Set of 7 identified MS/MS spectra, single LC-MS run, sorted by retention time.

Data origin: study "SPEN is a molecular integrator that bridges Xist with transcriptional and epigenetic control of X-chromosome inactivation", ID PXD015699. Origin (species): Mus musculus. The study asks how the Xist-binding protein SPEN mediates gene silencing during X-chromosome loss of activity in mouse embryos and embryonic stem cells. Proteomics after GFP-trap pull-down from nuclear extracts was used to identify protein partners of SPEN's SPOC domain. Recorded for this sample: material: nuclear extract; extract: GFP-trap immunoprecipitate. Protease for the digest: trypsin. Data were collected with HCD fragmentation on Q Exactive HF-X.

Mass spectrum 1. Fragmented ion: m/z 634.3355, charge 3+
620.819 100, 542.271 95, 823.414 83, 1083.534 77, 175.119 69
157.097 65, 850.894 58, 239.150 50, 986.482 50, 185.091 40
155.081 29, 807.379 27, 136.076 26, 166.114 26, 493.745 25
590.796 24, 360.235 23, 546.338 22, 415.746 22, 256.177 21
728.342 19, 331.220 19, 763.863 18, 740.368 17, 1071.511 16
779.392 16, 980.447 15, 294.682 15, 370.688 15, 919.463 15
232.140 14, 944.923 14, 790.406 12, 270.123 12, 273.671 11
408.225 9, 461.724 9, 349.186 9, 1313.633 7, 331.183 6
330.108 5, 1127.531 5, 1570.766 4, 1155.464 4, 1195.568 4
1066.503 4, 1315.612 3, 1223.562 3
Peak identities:
y2^2	166.114
y1	175.119
b2-NH3	239.150
b2	256.177
y4^2	294.682
y2	331.220
y6^2	415.746
y13^2	823.414
b9	1071.511
b11	1313.633
b13	1570.766
Match: VRPSEEMIELEKERR, probability 90%
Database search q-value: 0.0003

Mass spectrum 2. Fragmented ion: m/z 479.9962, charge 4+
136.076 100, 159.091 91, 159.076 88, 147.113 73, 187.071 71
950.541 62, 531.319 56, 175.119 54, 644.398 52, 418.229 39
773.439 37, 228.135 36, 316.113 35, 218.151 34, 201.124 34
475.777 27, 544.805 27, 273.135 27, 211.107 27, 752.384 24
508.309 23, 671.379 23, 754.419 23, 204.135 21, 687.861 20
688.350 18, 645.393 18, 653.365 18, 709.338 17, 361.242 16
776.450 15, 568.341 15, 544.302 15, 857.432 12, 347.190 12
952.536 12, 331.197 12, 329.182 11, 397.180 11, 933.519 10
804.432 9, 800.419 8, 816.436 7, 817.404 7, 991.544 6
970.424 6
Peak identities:
y1	147.113
W immonium	159.091
b2-NH3	211.107
b2	228.135
b3-NH3	397.180
y8^2	475.777
y9^2	544.302
y5	653.365
y12^2	687.861
y13^2	752.384
y6	754.419
y8-NH3	933.519
y8	950.541
Match: LNWEDTAHPVTHQLQK, probability 99%
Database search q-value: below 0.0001

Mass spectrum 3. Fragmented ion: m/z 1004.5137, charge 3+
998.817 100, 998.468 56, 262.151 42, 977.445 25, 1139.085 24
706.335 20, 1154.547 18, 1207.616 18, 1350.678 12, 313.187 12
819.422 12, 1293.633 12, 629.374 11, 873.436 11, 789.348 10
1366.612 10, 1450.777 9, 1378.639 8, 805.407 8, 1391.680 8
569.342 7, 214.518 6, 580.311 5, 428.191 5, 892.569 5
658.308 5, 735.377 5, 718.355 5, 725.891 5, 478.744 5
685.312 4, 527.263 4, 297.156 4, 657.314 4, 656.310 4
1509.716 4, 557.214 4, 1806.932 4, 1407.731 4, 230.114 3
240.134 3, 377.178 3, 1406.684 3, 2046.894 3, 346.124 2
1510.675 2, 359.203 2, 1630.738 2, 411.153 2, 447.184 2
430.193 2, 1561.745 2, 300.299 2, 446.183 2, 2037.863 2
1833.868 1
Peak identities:
y2	262.151
b3	313.187
y3	359.203
y5	569.342
b6-H2O	580.311
b7-NH3	718.355
y14^2	725.891
b7	735.377
y8	892.569
y21^2	1139.085
y22^2	1207.616
y24^2	1293.633
y14	1450.777
b14	1561.745
Match: QAILGDHPSSFRHDGYGSHGPLLPLPSR, probability 90%
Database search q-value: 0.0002

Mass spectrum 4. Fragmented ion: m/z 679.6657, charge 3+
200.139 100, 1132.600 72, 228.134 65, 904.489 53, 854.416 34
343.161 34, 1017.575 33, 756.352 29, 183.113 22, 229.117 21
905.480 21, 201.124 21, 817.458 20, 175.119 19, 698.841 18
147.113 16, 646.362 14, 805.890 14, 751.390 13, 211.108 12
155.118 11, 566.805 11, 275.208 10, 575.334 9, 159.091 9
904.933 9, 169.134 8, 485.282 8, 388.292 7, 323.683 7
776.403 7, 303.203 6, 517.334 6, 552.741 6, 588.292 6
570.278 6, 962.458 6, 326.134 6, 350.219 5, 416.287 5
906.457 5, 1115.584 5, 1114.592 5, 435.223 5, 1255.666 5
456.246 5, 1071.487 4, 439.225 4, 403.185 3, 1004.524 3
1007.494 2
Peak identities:
y1	175.119
a2	201.124
b2-H2O	211.108
b2	229.117
y10^2	698.841
y11^2	756.352
y12^2	805.890
y13^2	854.416
y14^2	904.933
y7-H2O	905.480
y7-NH3	906.457
y15^2	962.458
Match: LDTPVDYFYRPETQHR, probability 90%
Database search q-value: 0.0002
Likely interfering peptide: NLDLSWNELKK, charge 2, m/z 680.37; its peaks: y1 147.113, b2 228.134, y2 275.208, b3 343.161, y3 388.292, b4 456.246, y4 517.334, y6 817.458, y7 904.489, y8 1017.575, y9 1132.600

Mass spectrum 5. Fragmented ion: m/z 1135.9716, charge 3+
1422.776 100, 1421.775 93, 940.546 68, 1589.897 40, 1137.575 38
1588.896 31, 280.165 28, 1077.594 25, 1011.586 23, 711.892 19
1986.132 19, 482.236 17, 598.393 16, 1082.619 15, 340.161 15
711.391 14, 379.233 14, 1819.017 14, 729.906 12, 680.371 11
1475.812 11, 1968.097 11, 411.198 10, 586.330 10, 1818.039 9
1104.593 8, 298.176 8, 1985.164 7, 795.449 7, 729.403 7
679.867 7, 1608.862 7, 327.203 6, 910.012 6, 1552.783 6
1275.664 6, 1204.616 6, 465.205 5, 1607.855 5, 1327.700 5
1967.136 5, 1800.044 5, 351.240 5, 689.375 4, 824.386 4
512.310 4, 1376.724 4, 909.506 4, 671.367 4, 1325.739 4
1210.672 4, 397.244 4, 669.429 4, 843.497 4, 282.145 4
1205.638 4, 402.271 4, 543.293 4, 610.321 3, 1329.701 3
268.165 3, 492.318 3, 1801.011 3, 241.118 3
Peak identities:
internal-APV	268.165
internal-PIS-H2O	280.165
internal-PIS	298.176
b3	327.203
internal-PNQ	340.161
internal-PISV	397.244
y4	402.271
internal-PNQA	411.198
internal-PNQAA	482.236
internal-PTTVL	512.310
b5-H2O	543.293
y6	598.393
y7	669.429
b13-H2O^2	679.867
b13-H2O^2 iso1	680.371
y15^2	711.391
y15^2 iso1	711.892
b14-H2O^2	729.403
b14-H2O^2 iso1	729.906
y9	843.497
y19^2	909.506
y19^2 iso1	910.012
y10	940.546
y11	1011.586
b10	1077.594
y12	1082.619
y13	1210.672
b26^2	1325.739
y15	1421.775
y15 iso1	1422.776
b14	1475.812
b15	1588.896
b15 iso1	1589.897
b19-H2O	1967.136
b19-NH3	1968.097
Match: VVQSFSTSKLPTTVLPISVPNQAAPSSAPVAIAK, probability 90%
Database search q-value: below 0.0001

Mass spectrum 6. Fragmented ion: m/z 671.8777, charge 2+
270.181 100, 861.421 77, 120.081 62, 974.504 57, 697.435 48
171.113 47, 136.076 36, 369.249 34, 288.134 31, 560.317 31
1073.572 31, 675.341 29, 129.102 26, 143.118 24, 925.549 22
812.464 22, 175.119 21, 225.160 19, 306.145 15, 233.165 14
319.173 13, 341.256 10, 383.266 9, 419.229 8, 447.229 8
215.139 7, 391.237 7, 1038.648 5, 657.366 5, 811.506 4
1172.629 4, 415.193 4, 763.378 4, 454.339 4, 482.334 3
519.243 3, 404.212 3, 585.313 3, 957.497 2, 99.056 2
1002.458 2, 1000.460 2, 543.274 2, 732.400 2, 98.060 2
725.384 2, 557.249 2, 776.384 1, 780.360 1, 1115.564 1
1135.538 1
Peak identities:
a2	143.118
b2	171.113
y1	175.119
b3	270.181
y3	319.173
a4	341.256
b4	369.249
y4	447.229
a5	454.339
b5	482.334
y5	560.317
y6	675.341
y7	861.421
y8	974.504
y9	1073.572
Match: GLVVIWDLQGSR, probability 99%
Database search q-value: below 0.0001

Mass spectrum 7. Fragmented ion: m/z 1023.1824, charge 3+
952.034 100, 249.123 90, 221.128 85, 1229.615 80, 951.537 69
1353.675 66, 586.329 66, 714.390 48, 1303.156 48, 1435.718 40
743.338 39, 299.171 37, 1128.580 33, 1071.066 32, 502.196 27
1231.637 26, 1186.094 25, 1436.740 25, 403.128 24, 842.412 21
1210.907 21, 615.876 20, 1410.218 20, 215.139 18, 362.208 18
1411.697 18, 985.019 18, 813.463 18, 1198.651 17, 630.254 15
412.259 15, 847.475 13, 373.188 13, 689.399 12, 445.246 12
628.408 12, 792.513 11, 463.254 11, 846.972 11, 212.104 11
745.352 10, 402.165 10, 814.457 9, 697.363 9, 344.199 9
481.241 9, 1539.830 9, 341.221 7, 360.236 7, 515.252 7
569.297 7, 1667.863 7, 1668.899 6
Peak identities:
internal-IT	215.139
a2	221.128
b2	249.123
b3-H2O	344.199
b3	362.208
internal-FPQ	373.188
b4-H2O	445.246
b4	463.254
y11^2	615.876
y12^2	689.399
b6	697.363
y7	792.513
y14^2	846.972
y14^2 iso1	847.475
y16^2	985.019
y18^2	1071.066
y19^2	1128.580
y20^2	1186.094
y21^2	1229.615
y22^2	1303.156
y23^2	1353.675
y24^2	1410.218
Match: TFITFSDDATFEEWFPQGRPPKVPVR, probability 90%
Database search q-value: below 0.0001